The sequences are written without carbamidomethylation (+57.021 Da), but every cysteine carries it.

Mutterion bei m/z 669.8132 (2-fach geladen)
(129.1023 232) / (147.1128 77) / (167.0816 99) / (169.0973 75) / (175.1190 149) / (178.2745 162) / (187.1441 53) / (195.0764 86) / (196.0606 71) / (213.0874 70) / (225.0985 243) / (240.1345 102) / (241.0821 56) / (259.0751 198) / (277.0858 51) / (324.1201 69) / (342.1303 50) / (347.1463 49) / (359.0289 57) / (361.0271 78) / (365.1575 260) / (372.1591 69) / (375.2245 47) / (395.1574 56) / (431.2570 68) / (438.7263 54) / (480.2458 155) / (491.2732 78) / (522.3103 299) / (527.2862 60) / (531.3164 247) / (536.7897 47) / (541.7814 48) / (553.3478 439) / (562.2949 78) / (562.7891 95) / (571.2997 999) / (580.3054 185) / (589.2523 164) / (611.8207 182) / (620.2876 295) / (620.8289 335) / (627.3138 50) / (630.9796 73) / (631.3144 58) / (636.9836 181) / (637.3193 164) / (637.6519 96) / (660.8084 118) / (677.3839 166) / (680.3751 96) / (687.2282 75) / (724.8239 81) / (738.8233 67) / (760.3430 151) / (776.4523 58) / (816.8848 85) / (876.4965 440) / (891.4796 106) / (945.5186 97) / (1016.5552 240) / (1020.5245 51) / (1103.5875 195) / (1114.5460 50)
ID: HSAS[+79.9663]PVVFTSAR (confidence 0.99)
Molecular formula: C55H88N17O20P; Error: -0.8 ppm; Bonds covered: 4 of 11; Neutral mass: 1337.612 Da; Order not fixed by the main ion series: H1-S2, A3-S4, P5-V6, V7-A11
Peak annotations: y1+ (175.1190), b2+ (225.0985), b4-H3PO4+ (365.1575), precursor-H3PO4++ (620.8289), precursor-H2O++ (660.8084), y6+ (680.3751), y8+ (876.4965), y9-H3PO4+ (945.5186), y10-H3PO4+ (1016.5552), y11-H3PO4+ (1103.5875), y10+ (1114.5460)

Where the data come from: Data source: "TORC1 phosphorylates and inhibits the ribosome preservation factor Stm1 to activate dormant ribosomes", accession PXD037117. Species in the dataset: Saccharomyces cerevisiae and Homo sapiens. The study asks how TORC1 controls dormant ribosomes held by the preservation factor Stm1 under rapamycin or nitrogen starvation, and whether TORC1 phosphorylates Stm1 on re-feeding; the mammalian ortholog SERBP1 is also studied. Experimental condition: extract: phosphopeptides (Fe(III)-IMAC enrichment). MS used: Orbitrap Fusion Lumos.